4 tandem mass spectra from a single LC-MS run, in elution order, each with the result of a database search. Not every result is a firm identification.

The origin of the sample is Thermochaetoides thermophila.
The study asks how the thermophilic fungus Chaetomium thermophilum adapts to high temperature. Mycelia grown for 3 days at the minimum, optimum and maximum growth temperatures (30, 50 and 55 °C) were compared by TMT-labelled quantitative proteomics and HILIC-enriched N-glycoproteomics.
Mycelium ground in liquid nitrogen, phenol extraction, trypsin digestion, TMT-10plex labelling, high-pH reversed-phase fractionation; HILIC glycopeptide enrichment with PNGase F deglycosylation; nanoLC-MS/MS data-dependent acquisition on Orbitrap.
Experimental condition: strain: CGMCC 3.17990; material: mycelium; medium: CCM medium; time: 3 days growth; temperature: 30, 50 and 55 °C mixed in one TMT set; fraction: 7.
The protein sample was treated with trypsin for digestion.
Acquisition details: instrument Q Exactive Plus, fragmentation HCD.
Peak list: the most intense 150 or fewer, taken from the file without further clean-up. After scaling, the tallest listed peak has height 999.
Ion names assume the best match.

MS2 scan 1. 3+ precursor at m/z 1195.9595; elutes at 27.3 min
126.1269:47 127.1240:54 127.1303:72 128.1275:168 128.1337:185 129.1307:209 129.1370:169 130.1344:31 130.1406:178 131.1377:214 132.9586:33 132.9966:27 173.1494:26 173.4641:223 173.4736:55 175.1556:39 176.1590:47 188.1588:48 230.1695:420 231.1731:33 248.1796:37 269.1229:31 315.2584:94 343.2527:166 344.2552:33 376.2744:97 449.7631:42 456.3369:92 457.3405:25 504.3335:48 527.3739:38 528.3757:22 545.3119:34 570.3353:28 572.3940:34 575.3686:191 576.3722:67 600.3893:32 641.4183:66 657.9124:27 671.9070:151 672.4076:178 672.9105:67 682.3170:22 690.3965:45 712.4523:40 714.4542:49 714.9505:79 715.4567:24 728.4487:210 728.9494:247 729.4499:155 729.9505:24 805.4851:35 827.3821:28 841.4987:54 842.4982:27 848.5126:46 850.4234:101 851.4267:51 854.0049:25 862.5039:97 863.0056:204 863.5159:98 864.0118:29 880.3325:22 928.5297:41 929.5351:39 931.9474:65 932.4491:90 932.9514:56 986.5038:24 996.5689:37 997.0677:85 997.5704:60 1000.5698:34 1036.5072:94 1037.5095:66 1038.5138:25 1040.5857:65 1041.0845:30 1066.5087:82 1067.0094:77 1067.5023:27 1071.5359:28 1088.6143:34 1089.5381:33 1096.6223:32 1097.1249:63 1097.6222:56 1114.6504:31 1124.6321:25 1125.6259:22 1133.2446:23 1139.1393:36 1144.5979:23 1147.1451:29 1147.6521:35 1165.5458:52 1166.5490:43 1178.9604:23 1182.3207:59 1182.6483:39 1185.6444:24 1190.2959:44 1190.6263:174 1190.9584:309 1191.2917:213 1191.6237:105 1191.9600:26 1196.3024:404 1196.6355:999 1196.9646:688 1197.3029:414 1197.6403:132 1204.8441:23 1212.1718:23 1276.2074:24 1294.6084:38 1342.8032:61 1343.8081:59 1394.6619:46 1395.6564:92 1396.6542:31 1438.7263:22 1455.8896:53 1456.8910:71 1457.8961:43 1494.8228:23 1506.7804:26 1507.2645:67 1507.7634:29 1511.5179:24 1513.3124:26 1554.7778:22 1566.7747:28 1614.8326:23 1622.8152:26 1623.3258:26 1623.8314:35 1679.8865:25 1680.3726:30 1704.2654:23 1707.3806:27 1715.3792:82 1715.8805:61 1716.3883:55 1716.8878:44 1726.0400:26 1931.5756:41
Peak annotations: 376.2744 is y1 +K[+229.1629], 504.3335 is y2 +Q, 575.3686 is y3 +A, 690.3965 is y4 +D, 850.4234 is y5 +C[+57.0215], 1036.5072 is y6 +W, 1165.5458 is y7 +E, 1394.6619 is y9 +TQ, 931.9474 is y14(2+), 343.2527 is b1 +[+229.1629]-I, 456.3369 is b2 +I, 527.3739 is b3 +A, 641.4183 is b4 +N, 712.4523 is b5 +A, 1342.8032 is b8 +E[+57.0215]SK[+229.1629], 671.9070 is b8(2+), 1455.8896 is b9 +I, 728.4487 is b9(2+), 805.4851 is b11(2+) +PG, 862.5039 is b12(2+) +N, 996.5689 is b15(2+) +PGN, 1096.6223 is b17(2+) +SI, 1147.1451 is b18(2+) +T, 315.2584 is a1, 1190.2959 is prec-NH3(3+), 269.1229 is int. PGN, 230.1695 is intact tag, 126.1269 is reporter ion, 127.1240 is reporter ion, 127.1303 is reporter ion, 128.1275 is reporter ion, 128.1337 is reporter ion, 129.1307 is reporter ion, 129.1370 is reporter ion, 130.1344 is reporter ion, 130.1406 is reporter ion, 131.1377 is reporter ion, 231.1731 is intact tag isotope, 344.2552 is b1 isotope, 457.3405 is b2 isotope, 528.3757 is b3 isotope, 576.3722 is y3 isotope, 672.4076 is b8(2+) isotope, 672.9105 is b8(2+) 2nd isotope, 728.9494 is b9(2+) isotope, 729.4499 is b9(2+) 2nd isotope, 729.9505 is b9(2+) 3rd isotope, 851.4267 is y5 isotope, 932.4491 is y14(2+) isotope, 932.9514 is y14(2+) 2nd isotope, 997.0677 is b15(2+) isotope, 997.5704 is b15(2+) 2nd isotope, 1037.5095 is y6 isotope, 1038.5138 is y6 2nd isotope, 1097.1249 is b17(2+) isotope, 1097.6222 is b17(2+) 2nd isotope, 1147.6521 is b18(2+) isotope, 1166.5490 is y7 isotope, 1190.6263 is prec-NH3(3+) isotope, 1190.9584 is prec-NH3(3+) 2nd isotope, 1191.2917 is prec-NH3(3+) 3rd isotope, 1343.8081 is b8 isotope, 1456.8910 is b9 isotope, 1457.8961 is b9 2nd isotope
Proposed sequence: [+229.1629]-IIANAE[+57.0215]SK[+229.1629]IPGNPGNSITQEWC[+57.0215]DAQK[+229.1629] (25%)
Measured neutral mass: 3584.857 Da

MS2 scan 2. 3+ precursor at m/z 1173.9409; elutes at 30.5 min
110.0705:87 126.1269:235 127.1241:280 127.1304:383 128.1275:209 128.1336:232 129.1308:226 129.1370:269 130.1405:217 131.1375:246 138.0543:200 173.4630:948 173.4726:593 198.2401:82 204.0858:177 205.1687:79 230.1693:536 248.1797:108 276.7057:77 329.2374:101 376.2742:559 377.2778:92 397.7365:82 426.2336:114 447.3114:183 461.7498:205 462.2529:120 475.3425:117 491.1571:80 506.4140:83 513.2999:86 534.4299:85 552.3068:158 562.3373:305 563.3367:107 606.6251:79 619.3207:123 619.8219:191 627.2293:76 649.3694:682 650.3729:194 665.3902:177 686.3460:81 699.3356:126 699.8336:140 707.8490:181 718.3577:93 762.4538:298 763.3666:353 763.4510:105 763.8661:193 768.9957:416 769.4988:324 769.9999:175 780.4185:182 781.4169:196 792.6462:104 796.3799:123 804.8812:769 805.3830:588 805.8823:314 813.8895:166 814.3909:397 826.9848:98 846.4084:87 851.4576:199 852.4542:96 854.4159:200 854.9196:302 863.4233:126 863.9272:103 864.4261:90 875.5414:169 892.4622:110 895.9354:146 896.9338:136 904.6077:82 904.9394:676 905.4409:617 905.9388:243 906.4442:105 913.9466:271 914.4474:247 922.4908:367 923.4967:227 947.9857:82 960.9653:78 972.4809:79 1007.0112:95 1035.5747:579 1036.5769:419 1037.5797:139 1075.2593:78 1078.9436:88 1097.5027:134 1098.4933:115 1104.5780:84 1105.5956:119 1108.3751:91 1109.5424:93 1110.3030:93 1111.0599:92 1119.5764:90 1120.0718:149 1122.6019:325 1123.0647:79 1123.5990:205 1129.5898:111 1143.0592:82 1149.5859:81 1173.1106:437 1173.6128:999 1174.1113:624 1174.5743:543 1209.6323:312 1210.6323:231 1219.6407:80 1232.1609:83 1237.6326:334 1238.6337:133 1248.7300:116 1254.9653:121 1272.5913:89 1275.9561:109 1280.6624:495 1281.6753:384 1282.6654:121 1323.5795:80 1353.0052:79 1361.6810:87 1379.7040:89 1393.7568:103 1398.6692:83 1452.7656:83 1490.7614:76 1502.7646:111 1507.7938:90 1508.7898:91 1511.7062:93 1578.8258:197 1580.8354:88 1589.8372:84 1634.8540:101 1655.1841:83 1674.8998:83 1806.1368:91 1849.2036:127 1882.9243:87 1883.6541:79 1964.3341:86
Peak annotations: 376.2742 is y1 +K[+229.1629], 562.3373 is y3 +GE, 649.3694 is y4 +S, 762.4538 is y5 +I, 875.5414 is y6 +L, 1209.6323 is y9 +SSC[+57.0215], 1280.6624 is y10 +A, 1393.7568 is y11 +I, 1507.7938 is y12 +N, 1578.8258 is y13 +A, 552.3068 is b3 +[+229.1629]-GQH, 665.3902 is b4 +I, 780.4185 is b5 +D, 851.4576 is b6 +A, 426.2336 is b6(2+), 922.4908 is b7 +A, 461.7498 is b7(2+), 1035.5747 is b8 +L, 1122.6019 is b9 +S, 1237.6326 is b10 +D, 619.3207 is b10(2+), 699.3356 is b11(2+) +C[+57.0215], 763.3666 is b12(2+) +Q, 813.8895 is b13(2+) +T, 863.4233 is b14(2+) +V, 913.9466 is b15(2+) +T, 1119.5764 is b19(2+), 1490.7614 is y12-NH3, 1674.8998 is y14-NH3, 804.8812 is b13-H2O(2+), 854.4159 is b14-H2O(2+), 904.9394 is b15-H2O(2+), 1111.0599 is b19-NH3(2+), 491.1571 is int. SDC[+57.0215]Q, 110.0705 is imm(H), 230.1693 is intact tag, 126.1269 is reporter ion, 127.1241 is reporter ion, 127.1304 is reporter ion, 128.1275 is reporter ion, 128.1336 is reporter ion, 129.1308 is reporter ion, 129.1370 is reporter ion, 130.1405 is reporter ion, 131.1375 is reporter ion, 377.2778 is y1 isotope, 462.2529 is b7(2+) isotope, 563.3367 is y3 isotope, 619.8219 is b10(2+) isotope, 650.3729 is y4 isotope, 699.8336 is b11(2+) isotope, 763.4510 is y5 isotope, 763.8661 is b12(2+) isotope, 781.4169 is b5 isotope, 805.3830 is b13-H2O(2+) isotope, 805.8823 is b13-H2O(2+) 2nd isotope, 814.3909 is b13(2+) isotope, 852.4542 is b6 isotope, 854.9196 is b14-H2O(2+) isotope, 863.9272 is b14(2+) isotope, 864.4261 is b14(2+) 2nd isotope, 905.4409 is b15-H2O(2+) isotope, 905.9388 is b15-H2O(2+) 2nd isotope, 906.4442 is b15-H2O(2+) 3rd isotope, 914.4474 is b15(2+) isotope, 923.4967 is b7 isotope, 1036.5769 is b8 isotope, 1037.5797 is b8 2nd isotope, 1120.0718 is b19(2+) isotope, 1123.5990 is b9 isotope, 1210.6323 is y9 isotope, 1238.6337 is b10 isotope, 1281.6753 is y10 isotope, 1508.7898 is y12 isotope
Proposed sequence: [+229.1629]-GQHIDAALSDC[+57.0215]QTVTLANIASSC[+57.0215]LISGEK[+229.1629] at M+2 (99%)
Explained intensity: 61%
Measured neutral mass: 3518.801 Da (M+2 peak)

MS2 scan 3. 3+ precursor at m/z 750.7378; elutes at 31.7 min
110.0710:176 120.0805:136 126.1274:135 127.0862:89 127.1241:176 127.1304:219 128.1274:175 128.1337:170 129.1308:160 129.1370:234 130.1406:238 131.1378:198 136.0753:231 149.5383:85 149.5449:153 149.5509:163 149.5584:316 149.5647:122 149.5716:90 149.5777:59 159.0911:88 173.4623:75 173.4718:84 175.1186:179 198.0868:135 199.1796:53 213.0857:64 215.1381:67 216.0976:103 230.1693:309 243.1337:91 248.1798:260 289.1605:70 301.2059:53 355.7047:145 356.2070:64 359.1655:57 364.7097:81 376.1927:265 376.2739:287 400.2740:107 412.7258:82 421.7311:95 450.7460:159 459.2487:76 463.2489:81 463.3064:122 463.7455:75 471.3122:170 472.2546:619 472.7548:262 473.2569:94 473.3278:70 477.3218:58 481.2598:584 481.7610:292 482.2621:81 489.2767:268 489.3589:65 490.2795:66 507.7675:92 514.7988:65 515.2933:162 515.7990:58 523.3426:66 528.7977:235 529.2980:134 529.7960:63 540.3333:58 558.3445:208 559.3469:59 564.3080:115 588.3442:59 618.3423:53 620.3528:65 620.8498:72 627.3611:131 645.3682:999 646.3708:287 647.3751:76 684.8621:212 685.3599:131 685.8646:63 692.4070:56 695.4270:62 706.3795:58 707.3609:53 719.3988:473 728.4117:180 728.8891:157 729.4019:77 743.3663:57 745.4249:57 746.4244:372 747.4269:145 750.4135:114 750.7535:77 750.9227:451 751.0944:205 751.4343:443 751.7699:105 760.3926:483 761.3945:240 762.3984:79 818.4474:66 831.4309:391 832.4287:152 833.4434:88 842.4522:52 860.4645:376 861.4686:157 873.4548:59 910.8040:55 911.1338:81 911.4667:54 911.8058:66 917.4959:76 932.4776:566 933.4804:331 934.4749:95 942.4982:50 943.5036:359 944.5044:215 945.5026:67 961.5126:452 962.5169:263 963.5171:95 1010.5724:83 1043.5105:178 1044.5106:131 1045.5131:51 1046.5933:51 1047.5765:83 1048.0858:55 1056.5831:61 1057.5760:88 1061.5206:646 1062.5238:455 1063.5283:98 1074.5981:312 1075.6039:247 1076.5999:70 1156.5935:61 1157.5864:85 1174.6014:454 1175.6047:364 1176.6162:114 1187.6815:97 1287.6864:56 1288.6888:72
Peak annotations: 175.1186 is y1 +R, 289.1605 is y2 +N, 376.1927 is y3 +S, 489.2767 is y4 +L, 588.3442 is y5 +V, 760.3926 is y7 +DG, 831.4309 is y8 +A, 932.4776 is y9 +T, 1061.5206 is y10 +E, 1174.6014 is y11 +I, 1287.6864 is y12 +L, 301.2059 is b1 +[+229.1629]-A, 400.2740 is b2 +V, 471.3122 is b3 +A, 558.3445 is b4 +S, 746.4244 is b6 +ST, 860.4645 is b7 +N, 961.5126 is b8 +T, 1074.5981 is b9 +L, 1187.6815 is b10 +I, 359.1655 is y3-NH3, 472.2546 is y4-NH3, 743.3663 is y7-NH3, 1043.5105 is y10-H2O, 1156.5935 is y11-H2O, 1157.5864 is y11-NH3, 540.3333 is b4-H2O, 627.3611 is b5-H2O, 728.4117 is b6-H2O, 842.4522 is b7-H2O, 943.5036 is b8-H2O, 1056.5831 is b9-H2O, 1057.5760 is b9-NH3, 198.0868 is int. TN-H2O, 215.1381 is int. TL, 216.0976 is int. TN, 243.1337 is int. IE, 230.1693 is intact tag, 126.1274 is reporter ion, 127.1241 is reporter ion, 127.1304 is reporter ion, 128.1274 is reporter ion, 128.1337 is reporter ion, 129.1308 is reporter ion, 129.1370 is reporter ion, 130.1406 is reporter ion, 131.1378 is reporter ion, 473.2569 is y4-NH3 isotope, 490.2795 is y4 isotope, 559.3469 is b4 isotope, 747.4269 is b6 isotope, 761.3945 is y7 isotope, 762.3984 is y7 2nd isotope, 832.4287 is y8 isotope, 861.4686 is b7 isotope, 933.4804 is y9 isotope, 944.5044 is b8-H2O isotope, 945.5026 is b8-H2O 2nd isotope, 962.5169 is b8 isotope, 963.5171 is b8 2nd isotope, 1044.5106 is y10-H2O isotope, 1045.5131 is y10-H2O 2nd isotope, 1062.5238 is y10 isotope, 1063.5283 is y10 2nd isotope, 1075.6039 is b9 isotope, 1076.5999 is b9 2nd isotope, 1175.6047 is y11 isotope, 1176.6162 is y11 2nd isotope, 1288.6888 is y12 isotope
Proposed sequence: [+229.1629]-AVASSTNTLIETADGVLSNR at M+2 (99%)
Explained intensity: 55%
Measured neutral mass: 2249.192 Da (M+2 peak)

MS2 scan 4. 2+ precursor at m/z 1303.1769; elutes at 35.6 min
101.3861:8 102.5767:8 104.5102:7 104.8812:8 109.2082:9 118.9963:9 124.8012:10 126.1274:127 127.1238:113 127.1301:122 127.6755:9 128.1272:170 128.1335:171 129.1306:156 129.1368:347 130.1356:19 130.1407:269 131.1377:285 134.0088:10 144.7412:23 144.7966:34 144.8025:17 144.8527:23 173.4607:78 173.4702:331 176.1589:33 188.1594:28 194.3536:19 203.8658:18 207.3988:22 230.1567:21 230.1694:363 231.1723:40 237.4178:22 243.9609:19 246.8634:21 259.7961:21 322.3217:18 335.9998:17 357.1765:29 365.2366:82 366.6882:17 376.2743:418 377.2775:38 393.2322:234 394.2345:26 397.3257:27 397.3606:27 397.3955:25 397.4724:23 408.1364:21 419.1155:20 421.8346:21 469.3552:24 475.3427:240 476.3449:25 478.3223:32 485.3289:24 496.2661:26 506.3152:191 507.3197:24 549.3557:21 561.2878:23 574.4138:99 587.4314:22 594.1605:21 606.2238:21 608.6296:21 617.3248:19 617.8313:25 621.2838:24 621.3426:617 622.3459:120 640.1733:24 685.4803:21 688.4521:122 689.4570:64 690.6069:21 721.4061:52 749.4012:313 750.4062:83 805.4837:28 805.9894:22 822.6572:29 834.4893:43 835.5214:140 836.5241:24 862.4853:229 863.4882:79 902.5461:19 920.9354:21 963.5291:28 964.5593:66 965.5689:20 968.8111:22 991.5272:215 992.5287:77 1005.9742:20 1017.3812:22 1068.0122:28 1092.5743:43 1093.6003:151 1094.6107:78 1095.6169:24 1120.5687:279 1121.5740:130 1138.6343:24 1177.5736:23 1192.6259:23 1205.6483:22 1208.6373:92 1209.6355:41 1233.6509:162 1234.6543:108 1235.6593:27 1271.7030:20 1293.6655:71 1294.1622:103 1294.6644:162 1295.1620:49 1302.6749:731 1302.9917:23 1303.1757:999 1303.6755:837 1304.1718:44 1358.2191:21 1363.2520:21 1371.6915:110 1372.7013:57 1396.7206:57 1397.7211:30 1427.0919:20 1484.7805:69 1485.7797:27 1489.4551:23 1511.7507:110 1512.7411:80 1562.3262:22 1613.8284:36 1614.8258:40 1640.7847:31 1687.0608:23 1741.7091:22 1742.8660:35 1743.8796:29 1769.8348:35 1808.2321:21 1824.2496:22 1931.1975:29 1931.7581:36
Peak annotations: 376.2743 is y1 +K[+229.1629], 475.3427 is y2 +V, 574.4138 is y3 +V, 688.4521 is y4 +N, 835.5214 is y5 +F, 964.5593 is y6 +E, 1093.6003 is y7 +E, 1208.6373 is y8 +D, 1371.6915 is y9 +Y, 1484.7805 is y10 +L, 1613.8284 is y11 +E, 1742.8660 is y12 +E, 393.2322 is b1 +[+229.1629]-Y, 506.3152 is b2 +L, 621.3426 is b3 +D, 749.4012 is b4 +Q, 862.4853 is b5 +I, 991.5272 is b6 +E, 1120.5687 is b7 +E, 1233.6509 is b8 +L, 1396.7206 is b9 +Y, 1511.7507 is b10 +D, 1640.7847 is b11 +E, 1769.8348 is b12 +E, 365.2366 is a1, 478.3223 is a2, 721.4061 is a4, 834.4893 is a5, 963.5291 is a6, 1092.5743 is a7, 1293.6655 is prec-H2O(2+), 1302.6749 is prec(2+), 357.1765 is int. LDQ, 408.1364 is int. YDE, 230.1694 is intact tag, 126.1274 is reporter ion, 127.1238 is reporter ion, 127.1301 is reporter ion, 128.1272 is reporter ion, 128.1335 is reporter ion, 129.1306 is reporter ion, 129.1368 is reporter ion, 130.1356 is reporter ion, 130.1407 is reporter ion, 131.1377 is reporter ion, 231.1723 is intact tag isotope, 377.2775 is y1 isotope, 394.2345 is b1 isotope, 476.3449 is y2 isotope, 507.3197 is b2 isotope, 622.3459 is b3 isotope, 689.4570 is y4 isotope, 750.4062 is b4 isotope, 836.5241 is y5 isotope, 863.4882 is b5 isotope, 965.5689 is y6 isotope, 992.5287 is b6 isotope, 1094.6107 is y7 isotope, 1095.6169 is y7 2nd isotope, 1121.5740 is b7 isotope, 1209.6355 is y8 isotope, 1234.6543 is b8 isotope, 1235.6593 is b8 2nd isotope, 1294.1622 is prec-H2O(2+) isotope, 1294.6644 is prec-H2O(2+) 2nd isotope, 1295.1620 is prec-H2O(2+) 3rd isotope, 1303.1757 is prec(2+) isotope, 1303.6755 is prec(2+) 2nd isotope, 1304.1718 is prec(2+) 3rd isotope, 1372.7013 is y9 isotope, 1397.7211 is b9 isotope, 1485.7797 is y10 isotope, 1512.7411 is b10 isotope, 1614.8258 is y11 isotope, 1743.8796 is y12 isotope
Proposed sequence: [+229.1629]-YLDQIEELYDEEFNVVK[+229.1629] at M+1 (99%)
Explained intensity: 85%
Measured neutral mass: 2604.339 Da (M+1 peak)